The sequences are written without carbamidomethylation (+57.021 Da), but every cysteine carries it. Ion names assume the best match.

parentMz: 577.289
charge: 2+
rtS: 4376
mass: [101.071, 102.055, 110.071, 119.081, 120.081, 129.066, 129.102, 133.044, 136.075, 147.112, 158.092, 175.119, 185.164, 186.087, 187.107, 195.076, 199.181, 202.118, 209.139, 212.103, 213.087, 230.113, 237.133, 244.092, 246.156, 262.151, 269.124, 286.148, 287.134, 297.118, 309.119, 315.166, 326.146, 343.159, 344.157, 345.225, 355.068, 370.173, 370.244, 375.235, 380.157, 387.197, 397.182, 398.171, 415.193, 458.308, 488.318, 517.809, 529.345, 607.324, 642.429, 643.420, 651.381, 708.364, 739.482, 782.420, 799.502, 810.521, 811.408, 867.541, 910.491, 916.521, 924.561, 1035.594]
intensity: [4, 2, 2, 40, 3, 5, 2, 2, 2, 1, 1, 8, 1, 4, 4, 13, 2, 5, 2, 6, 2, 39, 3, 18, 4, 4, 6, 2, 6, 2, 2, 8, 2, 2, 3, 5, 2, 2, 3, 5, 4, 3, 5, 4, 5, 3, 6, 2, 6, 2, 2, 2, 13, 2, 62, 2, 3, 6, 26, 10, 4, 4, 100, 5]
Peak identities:
* 175.119 = y1
* 262.151 = y2
* 375.235 = y3
* 488.318 = y4
* 651.381 = y5
* 811.408 = y6
* 910.491 = y7
* 129.066 = b2
* 244.092 = b3
* 343.159 = b4
* 158.092 = y1-NH3
* 101.071 = a2
* 315.166 = a4
* 133.044 = immonium C(cam)
* 136.075 = immonium Y
Possible sequences:
1. AGDVCYILSR [near certain, 99%]
Molecular formula: C49H80N14O16S
Matched intensity: 21%
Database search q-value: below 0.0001
Neutral mass: 1152.563 Da
Residues the ladder does not order: A1-G2
Another precursor seems to contribute: TQGGAPLALVAR, 2+, precursor 577.34. Ions: b2 230.113, y2 246.156, b3 287.134, b4 344.157, y3 345.225, b5 415.193, y4 458.308, y5 529.345, y6 642.429, y7 739.482, y8 810.521, y9 867.541, y10 924.561

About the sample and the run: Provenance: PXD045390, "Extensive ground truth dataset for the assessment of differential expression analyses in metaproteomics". Proteins were digested with trypsin. Acquisition details: instrument Orbitrap Exploris 480, fragmentation HCD.